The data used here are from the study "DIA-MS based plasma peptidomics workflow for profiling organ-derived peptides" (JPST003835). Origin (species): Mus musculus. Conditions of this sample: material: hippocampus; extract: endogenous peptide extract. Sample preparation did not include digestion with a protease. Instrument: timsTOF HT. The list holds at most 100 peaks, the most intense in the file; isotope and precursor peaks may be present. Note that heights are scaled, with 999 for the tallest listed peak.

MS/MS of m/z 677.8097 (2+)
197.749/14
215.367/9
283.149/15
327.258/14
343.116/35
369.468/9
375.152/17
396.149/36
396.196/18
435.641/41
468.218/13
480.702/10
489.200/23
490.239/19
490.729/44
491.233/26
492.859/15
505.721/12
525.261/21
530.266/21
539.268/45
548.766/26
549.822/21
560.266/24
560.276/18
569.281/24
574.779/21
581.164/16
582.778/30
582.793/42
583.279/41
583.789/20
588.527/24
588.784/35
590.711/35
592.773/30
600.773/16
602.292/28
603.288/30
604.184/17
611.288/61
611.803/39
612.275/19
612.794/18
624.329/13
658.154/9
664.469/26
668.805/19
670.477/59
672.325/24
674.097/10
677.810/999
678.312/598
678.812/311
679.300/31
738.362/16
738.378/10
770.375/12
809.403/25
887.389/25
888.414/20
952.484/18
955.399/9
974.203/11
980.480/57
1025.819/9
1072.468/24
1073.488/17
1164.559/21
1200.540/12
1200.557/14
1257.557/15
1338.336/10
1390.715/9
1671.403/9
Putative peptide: PGGAGGARGGAGGGPSGD, very strong, 99%
PTMs: none
Elemental formula: C52H83N21O22
Error: +2.0 ppm
Explained intensity: 71%
Peaks accounted for: y4+ (375.152), b11-H2O++ (396.196), b7+ (468.218), y6+ (489.200), b14++ (490.729), b14++ M+1 (491.233), b15-H2O++ (530.266), b15++ (539.268), b16++ (582.778), b16++ M+1 (583.279), y16++ (600.773), b17-H2O++ (602.292), b17++ (611.288), b8+ (624.329), parent-H2O++ (668.805), parent++ (677.810), parent++ M+1 (678.312), parent++ M+2 (678.812), b10+ (738.362), b11+ (809.403), y11+ (887.389), b14+ (980.480), y14+ (1072.468), b16+ (1164.559), y16+ (1200.540), y17+ (1257.557)